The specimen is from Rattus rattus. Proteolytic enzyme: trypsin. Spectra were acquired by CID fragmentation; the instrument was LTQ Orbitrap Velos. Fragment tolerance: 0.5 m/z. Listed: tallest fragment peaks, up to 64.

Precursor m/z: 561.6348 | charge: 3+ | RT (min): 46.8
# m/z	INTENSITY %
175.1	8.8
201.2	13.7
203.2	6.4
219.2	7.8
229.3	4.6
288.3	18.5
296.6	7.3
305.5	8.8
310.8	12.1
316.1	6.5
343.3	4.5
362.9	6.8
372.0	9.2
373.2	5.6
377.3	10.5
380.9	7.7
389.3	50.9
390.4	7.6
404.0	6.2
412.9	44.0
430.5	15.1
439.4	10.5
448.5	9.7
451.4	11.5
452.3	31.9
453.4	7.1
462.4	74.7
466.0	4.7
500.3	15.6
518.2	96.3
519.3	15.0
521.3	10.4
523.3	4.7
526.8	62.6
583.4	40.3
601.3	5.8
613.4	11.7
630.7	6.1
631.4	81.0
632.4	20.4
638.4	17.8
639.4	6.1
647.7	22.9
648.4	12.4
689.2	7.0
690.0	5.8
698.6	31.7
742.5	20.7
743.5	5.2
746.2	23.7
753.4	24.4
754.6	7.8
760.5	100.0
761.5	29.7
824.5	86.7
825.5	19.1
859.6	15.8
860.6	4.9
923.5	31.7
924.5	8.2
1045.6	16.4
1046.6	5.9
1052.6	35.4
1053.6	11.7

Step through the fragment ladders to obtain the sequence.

The neutral mass is 1681.883 Da for the 3+ precursor at m/z 561.6348.

The y ladder begins at 19.018 (water plus a proton) and is read from the C-terminus:
y1 175.1: +156.1 = R
y2 288.3: +113.2 = L/I
y3 389.3: +101.0 = T
y4 518.2: +128.9 = E
y5 631.4: +113.2 = L/I
y6 760.5: +129.1 = E
y7 859.6: +99.1 = V
y? 1045.6: +186.0 = a gap that fits W, or A + D, or E + G, or S + V (order open)
MH+ minus the last y ion: 637.3 = a gap that fits F + W, or M(+15.99) + W, after taking off the terminal +304.21 (order open)

Start at 1.007 (a proton) and follow the b series from the N-terminus:
b1 452.3: +451.3 = perhaps F, or M(+15.99), after taking off the terminal +304.21
b? 638.4: +186.1 = a gap that fits W, or A + D, or E + G, or S + V (order open)
b? 753.4: +115.0 = D
b? 824.5: +71.1 = A
b? 923.5: +99.0 = V
b? 1052.6: +129.1 = E

The steps fix <gap 451.3><gap 186.1>DAVELETLR, where a mass stands for residues that they leave open. L stands for leucine or isoleucine, which have the same mass.

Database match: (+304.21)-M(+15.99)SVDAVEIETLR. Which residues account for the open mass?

(+304.21)-M(+15.99) weighs 451.241, for the gap of 451.3.
SV weighs 186.100, for the gap of 186.1.
The whole peptide comes to 1681.886 Da, against 1681.883 measured.

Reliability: 99%
Explained peaks: y1 at 175.1 | y2 at 288.3 | y6-H2O(2+) at 372.0 | b4(2+) at 377.3 | y6(2+) at 380.9 | y3 at 389.3 | y3 isotope at 390.4 | b5(2+) at 412.9 | y7(2+) at 430.5 | b1 at 452.3 | b6(2+) at 462.4 | y8(2+) at 466.0 | y4-H2O at 500.3 | y4 at 518.2 | y4 isotope at 519.3 | b2-H2O at 521.3 | y9(2+) at 523.3 | b7(2+) at 526.8 | b8(2+) at 583.4 | y5-H2O at 613.4 | y5 at 631.4 | y5 isotope at 632.4 | b3 at 638.4 | b3 isotope at 639.4 | b9(2+) at 647.7 | b10(2+) at 698.6 | y6-H2O at 742.5 | y6-H2O isotope at 743.5 | b11-H2O(2+) at 746.2 | b4 at 753.4 | y6 at 760.5 | y6 isotope at 761.5 | b5 at 824.5 | b5 isotope at 825.5 | y7 at 859.6 | y7 isotope at 860.6 | b6 at 923.5 | b6 isotope at 924.5 | y9 at 1045.6 | y9 isotope at 1046.6 | b7 at 1052.6 | b7 isotope at 1053.6